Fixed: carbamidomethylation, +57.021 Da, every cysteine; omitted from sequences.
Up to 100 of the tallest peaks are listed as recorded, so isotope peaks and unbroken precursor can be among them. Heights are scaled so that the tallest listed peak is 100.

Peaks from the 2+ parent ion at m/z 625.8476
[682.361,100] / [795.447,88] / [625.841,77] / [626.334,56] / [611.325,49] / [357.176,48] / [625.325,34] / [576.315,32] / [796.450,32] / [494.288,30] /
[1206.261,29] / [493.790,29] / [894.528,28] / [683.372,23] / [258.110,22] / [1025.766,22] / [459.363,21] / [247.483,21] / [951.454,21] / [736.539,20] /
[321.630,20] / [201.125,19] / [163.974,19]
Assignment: VGAEVIAHEGLR (high, 90%)
PTMs: none
Elemental formula: C54H91N17O17
Calculated monoisotopic mass: 1249.6779 Da
Share of listed intensity explained: 53%
Bond coverage: 5 of 11
Source protein: HTH tetR-type domain-containing protein (aq_2185, O67930)
Protein positions: 11-22
Precursor neutral mass: 1249.681 Da
Residues whose order the peaks leave open: G2-E4, H8-R12
Ion assignments:
y6 682.36
y7 795.45
parent^2 625.84
y5 611.33
b4 357.18
y11^2 576.32
y7+i 796.45
int. GAE 258.11

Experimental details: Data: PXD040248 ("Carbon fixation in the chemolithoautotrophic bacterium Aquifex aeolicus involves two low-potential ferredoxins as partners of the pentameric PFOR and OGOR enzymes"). Taxonomy: Aquifex aeolicus. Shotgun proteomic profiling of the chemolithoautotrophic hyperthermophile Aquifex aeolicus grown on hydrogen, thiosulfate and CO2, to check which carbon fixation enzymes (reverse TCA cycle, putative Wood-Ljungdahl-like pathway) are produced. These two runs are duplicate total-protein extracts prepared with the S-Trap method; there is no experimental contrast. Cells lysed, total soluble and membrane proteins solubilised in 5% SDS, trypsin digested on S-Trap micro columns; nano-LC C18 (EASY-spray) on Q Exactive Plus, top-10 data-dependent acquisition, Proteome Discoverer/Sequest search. Conditions of this sample: strain: VF5; material: cells; medium: SME mineral medium with H2/CO2 and thiosulfate; time: late exponential phase; extract: soluble fraction. Digested with trypsin. The experiment used HCD for fragmentation.